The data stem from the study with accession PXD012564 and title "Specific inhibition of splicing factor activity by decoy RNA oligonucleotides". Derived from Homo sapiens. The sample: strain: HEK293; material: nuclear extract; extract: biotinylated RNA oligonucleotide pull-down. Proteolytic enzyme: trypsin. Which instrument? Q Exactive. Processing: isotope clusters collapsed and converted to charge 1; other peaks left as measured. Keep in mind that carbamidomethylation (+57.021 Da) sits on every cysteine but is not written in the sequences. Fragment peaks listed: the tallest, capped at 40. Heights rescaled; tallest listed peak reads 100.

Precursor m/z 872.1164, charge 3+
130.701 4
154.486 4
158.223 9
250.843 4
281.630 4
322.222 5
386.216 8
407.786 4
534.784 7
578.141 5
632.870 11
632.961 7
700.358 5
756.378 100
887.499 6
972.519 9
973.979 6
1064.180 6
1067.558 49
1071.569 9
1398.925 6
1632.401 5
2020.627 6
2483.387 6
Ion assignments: 756.378: y6, 1067.558: y9, 1071.569: b19^2, 386.216: y3, 887.499: b8
Best candidate: IKDNGVLFPDISM[+15.9949]TPTIPWSPNR (0.60)
Observed mass: 2613.327 Da